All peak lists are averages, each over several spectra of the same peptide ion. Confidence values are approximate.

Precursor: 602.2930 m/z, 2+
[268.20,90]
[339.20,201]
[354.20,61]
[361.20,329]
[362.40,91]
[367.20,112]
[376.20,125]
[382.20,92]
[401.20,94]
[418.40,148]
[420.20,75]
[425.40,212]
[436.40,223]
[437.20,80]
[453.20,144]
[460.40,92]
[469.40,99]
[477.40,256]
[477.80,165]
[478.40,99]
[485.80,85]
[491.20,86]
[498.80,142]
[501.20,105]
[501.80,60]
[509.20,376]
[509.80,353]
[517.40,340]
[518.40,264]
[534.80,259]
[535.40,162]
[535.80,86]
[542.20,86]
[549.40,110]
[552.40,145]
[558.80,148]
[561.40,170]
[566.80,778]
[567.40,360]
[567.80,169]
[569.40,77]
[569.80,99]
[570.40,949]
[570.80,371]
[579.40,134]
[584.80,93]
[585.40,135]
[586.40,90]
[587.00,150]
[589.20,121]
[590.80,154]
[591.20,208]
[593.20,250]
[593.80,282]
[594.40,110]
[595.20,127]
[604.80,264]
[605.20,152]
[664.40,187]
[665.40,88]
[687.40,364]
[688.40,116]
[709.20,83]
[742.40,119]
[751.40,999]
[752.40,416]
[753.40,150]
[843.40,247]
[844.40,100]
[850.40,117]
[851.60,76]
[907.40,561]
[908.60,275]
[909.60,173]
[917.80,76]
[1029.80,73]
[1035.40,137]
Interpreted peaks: 354.20: b(4) | 361.20: y(3) | 362.40: y(3) iso1 | 376.20: y(7)(2+) | 453.20: b(5) | 460.40: y(4) | 517.40: y(5) | 566.80: y(11)(2+) | 664.40: y(6) | 665.40: y(6) iso1 | 687.40: b(7) | 688.40: b(7) iso1 | 751.40: y(7) | 752.40: y(7) iso1 | 843.40: b(9) | 844.40: b(9) iso1 | 850.40: y(8) | 851.60: y(8) iso1 | 907.40: y(9) | 908.60: y(9) iso1 | 1035.40: y(10)
Match: APQGVSM(ox)GVGER
Match probability: 0.99
Modifications: oxidation on M7; Chemical formula: C48H82N16O18S

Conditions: The sample derives from Danio rerio. Precursor fragmentation: CID. Low-resolution MS/MS; allow 0.5 m/z on fragment masses.